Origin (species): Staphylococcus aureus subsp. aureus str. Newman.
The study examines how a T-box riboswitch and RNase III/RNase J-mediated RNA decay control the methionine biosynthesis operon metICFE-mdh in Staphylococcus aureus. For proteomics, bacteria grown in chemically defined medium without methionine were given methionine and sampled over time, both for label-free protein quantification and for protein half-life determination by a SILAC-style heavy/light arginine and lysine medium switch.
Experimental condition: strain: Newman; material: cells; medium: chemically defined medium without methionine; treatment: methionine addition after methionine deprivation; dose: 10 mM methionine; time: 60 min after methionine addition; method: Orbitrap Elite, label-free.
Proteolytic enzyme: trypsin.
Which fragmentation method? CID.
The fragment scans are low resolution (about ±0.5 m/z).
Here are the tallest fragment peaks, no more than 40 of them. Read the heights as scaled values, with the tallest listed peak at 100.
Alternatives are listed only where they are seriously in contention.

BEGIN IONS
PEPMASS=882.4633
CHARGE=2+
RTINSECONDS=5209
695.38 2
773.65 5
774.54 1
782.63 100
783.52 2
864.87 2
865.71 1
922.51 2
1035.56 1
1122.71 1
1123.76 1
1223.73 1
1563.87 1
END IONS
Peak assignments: 695.38 is y7+ | 922.51 is y9+ +NL | 782.63 is y15++ | 773.65 is y15-H2O++
Peptide: TVPNETSLNLTFATAGK - strong
Elemental formula: C77H126N20O27
Theoretical neutral mass: 1762.9101 Da
Precursor error: +1.1 ppm
Bonds covered: 3 of 16
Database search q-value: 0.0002
Measured neutral mass: 1762.912 Da